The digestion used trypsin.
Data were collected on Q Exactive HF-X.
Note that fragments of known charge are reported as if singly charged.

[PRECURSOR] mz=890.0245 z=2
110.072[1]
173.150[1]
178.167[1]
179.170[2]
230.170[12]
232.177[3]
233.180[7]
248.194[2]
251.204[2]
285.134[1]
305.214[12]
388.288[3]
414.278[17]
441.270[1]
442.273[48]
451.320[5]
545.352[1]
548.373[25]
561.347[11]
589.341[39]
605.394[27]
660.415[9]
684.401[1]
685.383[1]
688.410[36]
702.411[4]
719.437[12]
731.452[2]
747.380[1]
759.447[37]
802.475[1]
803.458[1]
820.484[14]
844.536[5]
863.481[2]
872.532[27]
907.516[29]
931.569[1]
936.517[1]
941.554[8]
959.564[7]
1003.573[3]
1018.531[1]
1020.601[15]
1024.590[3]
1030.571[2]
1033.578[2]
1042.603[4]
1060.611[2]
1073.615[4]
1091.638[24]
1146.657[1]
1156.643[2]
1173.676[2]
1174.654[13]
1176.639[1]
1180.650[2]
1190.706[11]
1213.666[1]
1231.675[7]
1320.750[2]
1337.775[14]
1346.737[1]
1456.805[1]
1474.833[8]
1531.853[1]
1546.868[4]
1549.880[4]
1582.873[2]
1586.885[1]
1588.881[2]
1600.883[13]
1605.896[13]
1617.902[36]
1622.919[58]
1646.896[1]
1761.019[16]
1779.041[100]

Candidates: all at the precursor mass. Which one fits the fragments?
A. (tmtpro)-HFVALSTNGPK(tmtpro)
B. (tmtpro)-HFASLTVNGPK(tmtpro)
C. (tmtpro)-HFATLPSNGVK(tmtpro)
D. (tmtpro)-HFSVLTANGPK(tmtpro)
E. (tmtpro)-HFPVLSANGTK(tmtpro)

A fits best.

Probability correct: 0.99
Interpreted peaks: 110.072 [immonium H], 305.214 [tag ion], 414.278 [a1], 442.273 [b1], 451.320 [y1], 548.373 [y2], 561.347 [a2], 589.341 [b2], 605.394 [y3], 660.415 [a3], 688.410 [b3], 702.411 [y4-17], 719.437 [y4], 731.452 [a4], 759.447 [b4], 802.475 [y5-18], 803.458 [y5-17], 820.484 [y5], 844.536 [a5], 872.532 [b5], 907.516 [y6], 931.569 [a6], 941.554 [b6-18], 959.564 [b6], 1003.573 [y7-17], 1020.601 [y7], 1042.603 [b7-18], 1060.611 [b7], 1091.638 [y8], 1146.657 [a8], 1156.643 [b8-18], 1173.676 [y9-17], 1174.654 [b8], 1190.706 [y9], 1213.666 [b9-18], 1231.675 [b9], 1320.750 [y10-17], 1337.775 [y10], 1779.041 [parent]